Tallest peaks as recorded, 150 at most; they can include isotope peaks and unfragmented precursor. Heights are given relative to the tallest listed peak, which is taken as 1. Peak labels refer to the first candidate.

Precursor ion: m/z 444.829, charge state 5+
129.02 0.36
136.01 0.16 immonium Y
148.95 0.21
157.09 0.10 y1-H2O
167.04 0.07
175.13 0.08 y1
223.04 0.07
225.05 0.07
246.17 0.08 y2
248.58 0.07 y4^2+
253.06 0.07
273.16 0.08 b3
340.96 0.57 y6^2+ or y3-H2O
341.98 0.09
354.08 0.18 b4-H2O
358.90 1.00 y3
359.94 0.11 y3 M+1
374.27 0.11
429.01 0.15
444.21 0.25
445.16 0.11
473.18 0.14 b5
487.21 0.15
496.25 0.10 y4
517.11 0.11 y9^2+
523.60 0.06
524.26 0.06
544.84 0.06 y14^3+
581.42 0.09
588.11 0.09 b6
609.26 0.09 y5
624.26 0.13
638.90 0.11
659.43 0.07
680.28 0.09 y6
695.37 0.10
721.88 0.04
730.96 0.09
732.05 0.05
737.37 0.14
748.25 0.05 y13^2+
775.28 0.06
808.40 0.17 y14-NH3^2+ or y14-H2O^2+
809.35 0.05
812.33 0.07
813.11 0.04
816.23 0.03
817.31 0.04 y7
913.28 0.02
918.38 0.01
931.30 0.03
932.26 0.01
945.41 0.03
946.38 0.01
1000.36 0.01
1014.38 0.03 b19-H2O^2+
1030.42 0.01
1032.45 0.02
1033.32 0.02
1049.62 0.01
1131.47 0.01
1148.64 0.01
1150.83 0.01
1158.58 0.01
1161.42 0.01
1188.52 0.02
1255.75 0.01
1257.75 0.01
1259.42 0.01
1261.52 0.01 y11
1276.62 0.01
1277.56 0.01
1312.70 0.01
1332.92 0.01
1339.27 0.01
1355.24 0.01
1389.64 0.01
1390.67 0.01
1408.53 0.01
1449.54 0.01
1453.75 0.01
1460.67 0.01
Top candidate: KSGVTDHYALDDTHALHLAR
Chance of being right: 0.99
PTMs: none
Formula: C96H150N30O31
Monoisotopic mass: 2219.1083 Da
Share of listed intensity explained: 51%
Bond coverage: 13 of 19
Order taken from the database: K1-G3, V4-T5, Y8-A9, L10-D11, D12-T13

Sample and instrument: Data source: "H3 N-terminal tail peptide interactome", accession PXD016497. Derived from Xenopus laevis. Conditions of this sample: material: egg extract; extract: biotinylated H3.3 N-terminal tail peptide pull-down, streptavidin beads. Peptides were produced with trypsin as the protease. Instrument and fragmentation method: Orbitrap Fusion, HCD. The fragment scans are low resolution (about ±0.5 m/z).